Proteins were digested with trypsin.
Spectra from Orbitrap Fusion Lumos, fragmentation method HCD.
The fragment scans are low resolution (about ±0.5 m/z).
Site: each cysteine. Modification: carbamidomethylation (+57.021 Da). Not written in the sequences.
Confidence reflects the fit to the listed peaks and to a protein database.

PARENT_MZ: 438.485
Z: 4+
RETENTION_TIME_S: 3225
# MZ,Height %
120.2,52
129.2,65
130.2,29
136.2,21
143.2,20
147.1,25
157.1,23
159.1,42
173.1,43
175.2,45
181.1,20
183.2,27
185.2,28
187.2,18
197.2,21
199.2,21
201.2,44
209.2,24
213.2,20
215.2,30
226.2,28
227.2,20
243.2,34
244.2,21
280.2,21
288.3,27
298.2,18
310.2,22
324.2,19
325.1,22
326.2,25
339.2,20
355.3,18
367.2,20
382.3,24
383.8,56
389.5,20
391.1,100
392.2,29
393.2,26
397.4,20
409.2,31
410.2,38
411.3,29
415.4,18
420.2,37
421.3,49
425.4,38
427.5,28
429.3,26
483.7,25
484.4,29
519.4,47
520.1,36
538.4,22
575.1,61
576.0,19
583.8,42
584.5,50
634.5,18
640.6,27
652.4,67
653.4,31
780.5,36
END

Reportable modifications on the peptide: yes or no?
No reportable modification.

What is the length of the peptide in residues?
Residues: 14.

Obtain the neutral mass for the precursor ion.
From (m/z − 1.00728) × 4 we get 1749.911 Da.

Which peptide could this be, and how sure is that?
ENEVIEAWKNLHLR
Posterior probability: 0.99

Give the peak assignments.
* 157.1 = y_1-H2O
* 159.1 = Imm-W
* 175.2 = y_1
* 226.2 = b_2-H2O
* 288.3 = y_2
* 355.3 = b_3-H2O
* 425.4 = y_3
* 519.4 = y_8^2+
* 538.4 = y_4
* 583.8 = y_9^2+
* 634.5 = y_5-H2O
* 640.6 = y_10^2+
* 652.4 = y_5
* 653.4 = y_5 M+1
* 780.5 = y_6

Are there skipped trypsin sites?
Number missed: 1, directly after K9.

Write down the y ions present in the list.
y1, y2, y3, y4, y5, y6, y8, y9 and y10.

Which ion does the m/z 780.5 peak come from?
The signal at m/z 780.5 corresponds to y_6, namely the last 6 residues (KNLHLR), charge 1+.

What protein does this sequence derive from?
Spectrin beta chain (A0A913X4F3), residues 1931 to 1944; it is shared, with other genes numbering 1.